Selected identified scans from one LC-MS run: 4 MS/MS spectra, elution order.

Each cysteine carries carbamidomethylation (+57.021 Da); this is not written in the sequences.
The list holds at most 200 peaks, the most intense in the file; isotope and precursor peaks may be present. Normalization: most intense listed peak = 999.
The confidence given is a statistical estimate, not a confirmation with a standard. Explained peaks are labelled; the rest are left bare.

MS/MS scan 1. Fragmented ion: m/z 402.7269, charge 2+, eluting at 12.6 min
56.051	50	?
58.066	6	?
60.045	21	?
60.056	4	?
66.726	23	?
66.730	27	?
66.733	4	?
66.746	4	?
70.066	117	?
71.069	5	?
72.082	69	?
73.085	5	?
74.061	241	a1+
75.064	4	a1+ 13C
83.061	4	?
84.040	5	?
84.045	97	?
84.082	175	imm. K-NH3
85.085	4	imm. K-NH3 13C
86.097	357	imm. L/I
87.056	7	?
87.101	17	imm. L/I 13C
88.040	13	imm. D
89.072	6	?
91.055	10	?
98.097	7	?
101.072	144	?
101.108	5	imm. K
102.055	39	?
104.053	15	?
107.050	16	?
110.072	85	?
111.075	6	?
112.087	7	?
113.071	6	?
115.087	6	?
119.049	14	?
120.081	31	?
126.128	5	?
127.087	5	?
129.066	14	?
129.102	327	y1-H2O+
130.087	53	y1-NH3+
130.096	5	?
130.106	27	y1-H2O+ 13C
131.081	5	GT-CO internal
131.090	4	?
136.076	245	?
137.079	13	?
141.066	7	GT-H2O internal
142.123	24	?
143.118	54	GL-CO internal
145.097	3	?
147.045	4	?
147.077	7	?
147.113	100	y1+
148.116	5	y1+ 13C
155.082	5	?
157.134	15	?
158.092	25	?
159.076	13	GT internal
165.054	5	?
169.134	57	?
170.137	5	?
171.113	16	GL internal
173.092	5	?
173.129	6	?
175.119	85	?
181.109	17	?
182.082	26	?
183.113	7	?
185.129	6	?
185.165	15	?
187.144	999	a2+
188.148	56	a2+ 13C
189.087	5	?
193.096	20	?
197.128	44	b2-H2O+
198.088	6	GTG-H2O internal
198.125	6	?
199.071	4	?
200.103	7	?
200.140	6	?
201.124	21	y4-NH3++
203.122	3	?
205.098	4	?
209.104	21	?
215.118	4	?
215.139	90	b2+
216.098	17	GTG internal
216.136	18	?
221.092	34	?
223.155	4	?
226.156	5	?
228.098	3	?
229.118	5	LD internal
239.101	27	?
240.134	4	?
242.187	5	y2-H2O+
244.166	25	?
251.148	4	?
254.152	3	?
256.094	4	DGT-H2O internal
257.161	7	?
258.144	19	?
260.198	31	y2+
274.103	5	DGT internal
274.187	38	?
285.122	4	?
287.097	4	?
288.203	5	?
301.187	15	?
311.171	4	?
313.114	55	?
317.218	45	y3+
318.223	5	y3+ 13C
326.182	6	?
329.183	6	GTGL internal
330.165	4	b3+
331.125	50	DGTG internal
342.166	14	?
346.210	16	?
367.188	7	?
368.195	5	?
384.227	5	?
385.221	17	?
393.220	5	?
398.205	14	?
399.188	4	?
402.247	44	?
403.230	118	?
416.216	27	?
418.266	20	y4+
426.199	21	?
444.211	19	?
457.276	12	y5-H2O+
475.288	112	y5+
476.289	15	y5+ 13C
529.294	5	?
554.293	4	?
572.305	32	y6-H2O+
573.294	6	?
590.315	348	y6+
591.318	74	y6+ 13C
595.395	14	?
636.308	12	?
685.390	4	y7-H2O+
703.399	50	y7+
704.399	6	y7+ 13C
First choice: TLDGTGLK
Certainty: 99%
PTMs: none | Bonds covered: 7 of 7 | Taxon: Myxococcus xanthus

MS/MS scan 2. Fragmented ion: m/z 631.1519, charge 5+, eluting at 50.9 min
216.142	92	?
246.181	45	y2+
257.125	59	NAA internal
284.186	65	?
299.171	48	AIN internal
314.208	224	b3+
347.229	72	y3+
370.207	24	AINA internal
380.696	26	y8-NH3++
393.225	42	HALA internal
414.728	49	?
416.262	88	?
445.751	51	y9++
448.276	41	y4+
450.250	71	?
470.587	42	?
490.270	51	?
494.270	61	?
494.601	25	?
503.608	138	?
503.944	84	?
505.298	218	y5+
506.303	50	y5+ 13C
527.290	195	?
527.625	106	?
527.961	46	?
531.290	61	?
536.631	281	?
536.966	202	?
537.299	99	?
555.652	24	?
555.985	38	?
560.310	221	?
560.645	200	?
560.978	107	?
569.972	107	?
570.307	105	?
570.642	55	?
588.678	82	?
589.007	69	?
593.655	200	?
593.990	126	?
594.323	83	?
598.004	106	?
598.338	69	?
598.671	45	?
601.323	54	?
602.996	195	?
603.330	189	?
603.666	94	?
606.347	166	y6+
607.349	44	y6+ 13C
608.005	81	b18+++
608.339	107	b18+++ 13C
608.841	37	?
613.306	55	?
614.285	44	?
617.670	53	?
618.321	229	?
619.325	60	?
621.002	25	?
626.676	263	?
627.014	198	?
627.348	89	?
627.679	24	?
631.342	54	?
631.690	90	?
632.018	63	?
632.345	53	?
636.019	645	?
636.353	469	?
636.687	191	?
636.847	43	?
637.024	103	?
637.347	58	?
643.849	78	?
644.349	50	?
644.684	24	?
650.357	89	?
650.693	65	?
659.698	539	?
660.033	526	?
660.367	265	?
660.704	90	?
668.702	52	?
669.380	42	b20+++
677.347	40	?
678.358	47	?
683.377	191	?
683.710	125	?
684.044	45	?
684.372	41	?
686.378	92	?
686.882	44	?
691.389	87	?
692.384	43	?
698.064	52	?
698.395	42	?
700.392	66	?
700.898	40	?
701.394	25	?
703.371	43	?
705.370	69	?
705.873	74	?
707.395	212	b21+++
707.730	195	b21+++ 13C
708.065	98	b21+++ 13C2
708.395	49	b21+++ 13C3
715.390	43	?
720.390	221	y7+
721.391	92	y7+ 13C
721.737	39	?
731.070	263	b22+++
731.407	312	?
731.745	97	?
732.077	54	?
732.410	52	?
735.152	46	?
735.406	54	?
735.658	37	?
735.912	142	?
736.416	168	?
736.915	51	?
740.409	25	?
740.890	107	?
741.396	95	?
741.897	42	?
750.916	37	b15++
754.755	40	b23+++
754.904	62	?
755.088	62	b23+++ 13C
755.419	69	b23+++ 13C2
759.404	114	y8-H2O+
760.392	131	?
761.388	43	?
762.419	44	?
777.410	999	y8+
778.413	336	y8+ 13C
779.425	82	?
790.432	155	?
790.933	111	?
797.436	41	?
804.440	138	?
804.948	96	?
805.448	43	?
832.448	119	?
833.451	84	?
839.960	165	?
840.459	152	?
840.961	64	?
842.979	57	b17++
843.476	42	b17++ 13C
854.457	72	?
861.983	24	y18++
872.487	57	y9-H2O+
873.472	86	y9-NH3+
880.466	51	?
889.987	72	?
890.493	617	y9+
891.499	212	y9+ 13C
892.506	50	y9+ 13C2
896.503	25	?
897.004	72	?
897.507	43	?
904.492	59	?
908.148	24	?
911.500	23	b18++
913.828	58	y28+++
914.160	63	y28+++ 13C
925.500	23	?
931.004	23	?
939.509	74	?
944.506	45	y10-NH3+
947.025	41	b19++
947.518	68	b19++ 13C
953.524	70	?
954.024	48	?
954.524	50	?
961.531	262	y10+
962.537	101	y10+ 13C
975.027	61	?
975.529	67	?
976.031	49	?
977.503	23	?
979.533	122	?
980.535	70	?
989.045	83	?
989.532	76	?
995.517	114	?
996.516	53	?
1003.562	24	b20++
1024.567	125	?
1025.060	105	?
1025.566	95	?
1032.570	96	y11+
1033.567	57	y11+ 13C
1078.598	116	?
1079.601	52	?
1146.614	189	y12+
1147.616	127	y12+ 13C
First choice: TLVVAGERQPAAVHALAHAINAALGNTGTTVK
Certainty: 99%
PTMs: none | Bonds covered: 18 of 31 | Taxon: Myxococcus xanthus
Probably co-isolated: SIMADDYVYTISDAGLR (3+, m/z 630.64): y4+ 416.262, y5+ 531.290, y6+ 618.321, y7+ 731.407, y8+ 832.448, y9+ 995.517

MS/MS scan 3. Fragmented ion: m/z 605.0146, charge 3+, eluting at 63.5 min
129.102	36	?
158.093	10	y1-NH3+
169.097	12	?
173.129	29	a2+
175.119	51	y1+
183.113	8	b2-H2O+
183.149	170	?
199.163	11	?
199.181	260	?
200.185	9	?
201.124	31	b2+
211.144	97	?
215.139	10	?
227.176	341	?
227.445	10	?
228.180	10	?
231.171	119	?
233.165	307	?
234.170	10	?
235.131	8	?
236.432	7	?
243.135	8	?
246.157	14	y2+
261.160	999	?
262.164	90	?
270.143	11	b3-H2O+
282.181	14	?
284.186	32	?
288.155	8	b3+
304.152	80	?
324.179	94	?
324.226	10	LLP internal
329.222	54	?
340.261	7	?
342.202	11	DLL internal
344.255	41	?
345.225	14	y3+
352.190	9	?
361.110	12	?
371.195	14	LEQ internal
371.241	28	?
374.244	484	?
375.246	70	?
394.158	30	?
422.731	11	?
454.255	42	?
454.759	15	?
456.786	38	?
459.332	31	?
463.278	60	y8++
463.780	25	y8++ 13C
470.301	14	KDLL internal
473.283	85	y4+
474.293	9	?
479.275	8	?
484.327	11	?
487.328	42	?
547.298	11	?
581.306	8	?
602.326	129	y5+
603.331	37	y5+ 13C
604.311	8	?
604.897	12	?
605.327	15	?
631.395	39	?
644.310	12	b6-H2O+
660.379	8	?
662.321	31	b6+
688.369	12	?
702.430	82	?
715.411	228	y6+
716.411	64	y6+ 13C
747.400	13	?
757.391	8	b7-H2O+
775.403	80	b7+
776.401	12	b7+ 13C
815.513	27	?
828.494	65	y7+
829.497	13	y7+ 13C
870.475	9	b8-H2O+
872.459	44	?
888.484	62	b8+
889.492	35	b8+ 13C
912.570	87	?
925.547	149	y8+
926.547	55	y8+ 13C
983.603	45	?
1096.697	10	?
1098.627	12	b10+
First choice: ISSMKDLLPILEQVAR
Certainty: 99%
PTMs: none | Bonds covered: 12 of 15 | Taxon: Myxococcus xanthus

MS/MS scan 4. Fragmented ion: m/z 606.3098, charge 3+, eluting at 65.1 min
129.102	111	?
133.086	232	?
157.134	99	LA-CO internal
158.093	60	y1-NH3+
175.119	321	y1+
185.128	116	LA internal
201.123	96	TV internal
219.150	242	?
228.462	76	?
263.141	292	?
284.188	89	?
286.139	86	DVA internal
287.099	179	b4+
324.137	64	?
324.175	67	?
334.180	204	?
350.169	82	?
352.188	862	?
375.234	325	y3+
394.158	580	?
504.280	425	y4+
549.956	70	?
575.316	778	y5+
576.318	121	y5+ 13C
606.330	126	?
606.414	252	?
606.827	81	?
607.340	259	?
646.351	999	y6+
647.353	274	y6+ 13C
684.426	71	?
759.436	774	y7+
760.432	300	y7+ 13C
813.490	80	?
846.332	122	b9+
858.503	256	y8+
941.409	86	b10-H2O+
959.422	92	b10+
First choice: GGGDVAMEELVLAAETVR
Certainty: 99%
PTMs: none | Bonds covered: 9 of 17 | Taxon: Myxococcus xanthus

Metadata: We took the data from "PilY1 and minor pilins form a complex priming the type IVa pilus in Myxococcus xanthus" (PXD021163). Taxonomy: Myxococcus xanthus DK 1622. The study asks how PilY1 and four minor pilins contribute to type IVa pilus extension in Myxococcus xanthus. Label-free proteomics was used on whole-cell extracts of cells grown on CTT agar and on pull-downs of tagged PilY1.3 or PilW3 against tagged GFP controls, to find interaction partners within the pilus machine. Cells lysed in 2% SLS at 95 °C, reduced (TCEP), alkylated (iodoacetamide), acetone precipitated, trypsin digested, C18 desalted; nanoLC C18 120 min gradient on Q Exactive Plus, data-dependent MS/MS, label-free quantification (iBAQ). Experimental condition: strain: DK1622 derivative. Cleaved with trypsin.